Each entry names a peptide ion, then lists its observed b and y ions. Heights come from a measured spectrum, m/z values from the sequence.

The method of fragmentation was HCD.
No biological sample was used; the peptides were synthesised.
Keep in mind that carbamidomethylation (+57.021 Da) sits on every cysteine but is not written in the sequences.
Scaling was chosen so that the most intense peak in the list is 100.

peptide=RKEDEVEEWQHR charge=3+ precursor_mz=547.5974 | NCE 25
175.119	39 <y1>
220.622	6 <y3^2+>
265.140	17 <b4^2+>
285.203	3 <b2>
312.178	55 <y2>
313.662	34 <y4^2+>
329.661	11 <b5^2+>
378.183	38 <y5^2+>
379.196	56 <b6^2+>
414.246	6 <b3>
440.236	65 <y3>
442.704	52 <y6^2+>
443.717	50 <b7^2+>
492.238	38 <y7^2+>
508.238	71 <b8^2+>
529.273	40 <b4>
556.760	42 <y8^2+>
601.278	30 <b9^2+>
614.273	4 <y9^2+>
626.316	100 <y4>
658.315	45 <b5>
665.307	27 <b10^2+>
733.837	28 <b11^2+>
742.842	19 <y11^2+>
755.358	91 <y5>
757.384	35 <b6>
884.401	83 <y6>
886.427	38 <b7>
983.469	6 <y7>
1015.469	33 <b8>
1201.548	5 <b9>
1329.607	4 <b10>

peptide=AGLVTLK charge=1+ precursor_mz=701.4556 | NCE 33
147.113	39 <y1>
242.150	91 <b3>
260.197	35 <y2>
341.218	25 <b4>
361.245	100 <y3>
442.266	43 <b5>
460.313	30 <y4>
555.350	10 <b6>
573.397	6 <y5>
630.419	5 <y6>

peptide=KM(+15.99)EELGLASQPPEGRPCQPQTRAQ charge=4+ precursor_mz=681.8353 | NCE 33
147.076	5 <y1>
352.668	2 <b6^2+>
409.210	5 <b7^2+>
444.728	4 <b8^2+>
488.244	4 <b9^2+>
508.916	9 <y13^3+>
534.223	2 <b4>
541.267	46 <y14^3+>
543.261	2 <y9^2+>
647.307	3 <b5>
649.823	11 <y11^2+>
700.374	3 <y6>
704.328	18 <b6>
714.344	5 <y12^2+>
762.870	43 <y13^2+>
811.397	100 <y14^2+>
817.412	16 <b7>
875.426	3 <y15^2+>
888.450	6 <b8>
918.942	4 <y16^2+>
975.482	1 <b9>
1085.516	3 <y9>
1103.540	3 <b10>

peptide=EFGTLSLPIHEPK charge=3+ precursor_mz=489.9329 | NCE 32
147.113	3 <y1>
244.166	33 <y2>
255.637	3 <y4^2+>
277.118	3 <b2>
360.706	66 <y6^2+>
373.208	5 <y3>
417.248	12 <y7^2+>
460.764	14 <y8^2+>
510.267	21 <y4>
517.306	15 <y9^2+>
567.830	2 <y10^2+>
596.340	8 <y11^2+>
623.351	9 <y5>
720.404	100 <y6>
833.488	11 <y7>
920.520	23 <y8>
1033.604	3 <y9>

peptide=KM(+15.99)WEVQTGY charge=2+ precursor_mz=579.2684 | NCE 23
182.081	75 <y1>
239.103	82 <y2>
276.138	10 <b2>
340.150	78 <y3>
345.668	3 <b5^2+>
409.697	16 <b6^2+>
460.221	25 <b7^2+>
462.217	10 <b3>
468.209	26 <y4>
488.731	12 <b8^2+>
567.277	8 <y5>
591.260	23 <b4>
690.328	59 <b5>
696.320	3 <y6>
818.387	100 <b6>
882.399	5 <y7>
919.434	59 <b7>
976.456	49 <b8>

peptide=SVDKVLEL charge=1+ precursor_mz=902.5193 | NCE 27
187.108	7 <b2>
430.230	29 <b4>
529.298	100 <b5>
601.392	7 <y5>
642.382	65 <b6>
716.419	8 <y6>
771.425	52 <b7>

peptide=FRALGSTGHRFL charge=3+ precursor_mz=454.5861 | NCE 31
132.102	100 <y1>
273.163	6 <b5^2+>
279.170	5 <y2>
286.669	45 <y4^2+>
304.177	8 <b2>
315.180	33 <y5^2+>
365.703	19 <y6^2+>
375.214	17 <b3>
409.219	10 <y7^2+>
435.271	33 <y3>
488.298	18 <b4>
542.294	27 <b10^2+>
545.319	76 <b5>
572.330	44 <y4>
629.352	89 <y5>
632.352	56 <b6>
730.399	22 <y6>
733.399	10 <b7>
790.421	11 <b8>

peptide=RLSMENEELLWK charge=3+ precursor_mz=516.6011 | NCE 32
147.113	57 <y1>
223.642	4 <y3^2+>
270.192	21 <b2>
333.192	84 <y2>
357.224	53 <b3>
430.700	5 <b7^2+>
446.276	49 <y3>
488.265	100 <b4>
559.360	50 <y4>
617.308	67 <b5>
688.403	34 <y5>
731.350	39 <b6>
817.445	20 <y6>
860.393	19 <b7>
931.488	13 <y7>
989.436	12 <b8>
1215.604	4 <b10>

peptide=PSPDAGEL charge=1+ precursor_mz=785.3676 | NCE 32
185.092	20 <b2>
282.145	3 <b3>
318.166	2 <y3>
389.203	5 <y4>
397.172	17 <b4>
468.209	19 <b5>
525.230	9 <b6>
601.283	100 <y6>
654.273	12 <b7>
688.315	14 <y7>

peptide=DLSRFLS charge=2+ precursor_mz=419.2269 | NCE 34
106.050	12 <y1>
219.134	3 <y2>
229.118	6 <b2>
236.629	3 <b4^2+>
472.251	21 <b4>
522.303	8 <y4>
609.336	100 <y5>
619.320	22 <b5>
722.420	8 <y6>
732.404	4 <b6>

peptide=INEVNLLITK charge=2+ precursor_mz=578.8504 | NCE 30
147.113	12 <y1>
228.134	74 <b2>
248.160	35 <y2>
357.177	47 <b3>
361.245	28 <y3>
456.245	13 <b4>
474.329	24 <y4>
522.308	7 <y9^2+>
587.413	17 <y5>
683.372	7 <b6>
701.456	94 <y6>
796.456	7 <b7>
800.524	61 <y7>
929.567	100 <y8>
1043.609	76 <y9>

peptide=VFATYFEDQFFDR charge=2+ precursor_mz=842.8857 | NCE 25
175.119	9 <y1>
247.144	61 <b2>
290.146	10 <y2>
318.181	30 <b3>
419.229	17 <b4>
437.214	16 <y3>
582.292	11 <b5>
584.283	16 <y4>
712.341	20 <y5>
827.368	32 <y6>
956.411	55 <y7>
1103.479	100 <y8>
1266.543	52 <y9>
1367.590	34 <y10>
1438.627	43 <y11>

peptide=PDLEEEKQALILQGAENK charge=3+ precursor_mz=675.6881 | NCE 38
147.113	12 <y1>
213.087	100 <b2>
261.156	44 <y2>
326.171	33 <b3>
390.198	13 <y3>
455.214	30 <b4>
461.235	12 <y4>
485.230	7 <b8^2+>
518.257	66 <y5>
520.748	8 <b9^2+>
577.290	4 <b10^2+>
584.256	19 <b5>
646.315	26 <y6>
713.299	22 <b6>
759.400	56 <y7>
841.394	12 <b7>
872.484	24 <y8>
969.452	6 <b8>
985.568	14 <y9>
1040.490	13 <b9>
1056.605	11 <y10>
1153.573	11 <b10>
1184.663	3 <y11>
1266.658	2 <b11>